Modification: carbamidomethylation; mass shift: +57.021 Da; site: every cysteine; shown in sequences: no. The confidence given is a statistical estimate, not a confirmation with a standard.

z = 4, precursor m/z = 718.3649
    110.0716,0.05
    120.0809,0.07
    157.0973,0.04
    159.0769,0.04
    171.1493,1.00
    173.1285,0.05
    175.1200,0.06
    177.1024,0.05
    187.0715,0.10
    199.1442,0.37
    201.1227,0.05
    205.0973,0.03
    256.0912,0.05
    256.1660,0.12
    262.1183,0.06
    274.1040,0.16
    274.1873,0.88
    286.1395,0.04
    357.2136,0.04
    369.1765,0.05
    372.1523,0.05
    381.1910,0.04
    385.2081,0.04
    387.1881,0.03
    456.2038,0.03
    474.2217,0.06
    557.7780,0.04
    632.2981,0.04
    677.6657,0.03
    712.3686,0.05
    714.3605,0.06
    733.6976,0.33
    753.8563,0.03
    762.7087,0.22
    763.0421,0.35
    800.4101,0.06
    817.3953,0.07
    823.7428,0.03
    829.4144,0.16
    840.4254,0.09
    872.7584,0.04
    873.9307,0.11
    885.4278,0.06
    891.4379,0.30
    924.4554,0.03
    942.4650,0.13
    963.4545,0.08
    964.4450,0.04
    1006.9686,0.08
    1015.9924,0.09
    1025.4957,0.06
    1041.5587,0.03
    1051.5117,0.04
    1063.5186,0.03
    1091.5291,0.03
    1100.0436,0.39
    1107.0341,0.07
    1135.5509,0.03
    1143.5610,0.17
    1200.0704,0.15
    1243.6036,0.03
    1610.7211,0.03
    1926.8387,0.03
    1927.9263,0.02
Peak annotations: 175.1200 = y(1) +R, 274.1873 = y(2) +V, 632.2981 = y(11)^2+, 817.3953 = y(14)^2+ +QLE, 873.9307 = y(15)^2+ +L, 942.4650 = y(16)^2+ +H, 1015.9924 = y(17)^2+ +F, 677.6657 = y(17)^3+, 1051.5117 = y(18)^2+ +A, 1100.0436 = y(19)^2+ +P, 733.6976 = y(19)^3+, 1143.5610 = y(20)^2+ +S, 762.7087 = y(20)^3+, 800.4101 = y(21)^3+ +L, 1243.6036 = y(22)^2+ +S, 829.4144 = y(22)^3+, 891.4379 = y(24)^3+ +GE, 924.4554 = y(25)^3+ +V, 199.1442 = b(2) +VV, 256.1660 = b(3) +G, 385.2081 = b(4) +E, 1091.5291 = y(19)-17^2+, 171.1493 = a(2), 357.2136 = a(4), 157.0973 = int VG, 159.0769 = int TG, 173.1285 = int SL-28, 187.0715 = int GE, 201.1227 = int SL, 256.0912 = int GES-18, 274.1040 = int GES, 286.1395 = int VGE, 387.1881 = int GESL, 110.0716 = Imm-H, 120.0809 = Imm-F, 763.0421 = y(20)^3+ iso1
Rank 1: VVGESLSPAFHLQLEESTGSREQDVR, confident, 99%
Elemental formula: C122H196N36O44
Monoisotopic mass: 2869.4206 Da
Precursor error: +3.4 ppm
Share of listed intensity explained: 81%
Source protein: Serine palmitoyltransferase 1 (SPTLC1, O15269)
Location: 385-410
Species: Homo sapiens
Measured neutral mass: 2869.430 Da

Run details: Source organism: Homo sapiens. Conditions of this sample: extract: whole proteome; method: triplex SILAC (light/medium/heavy), basic reversed-phase fractionation, Q Exactive; silac mix: light DMSO, medium lenalidomide 1 uM, heavy lenalidomide 10 uM; fraction: 09. The proteins had been digested by trypsin. The fragmentation method was HCD.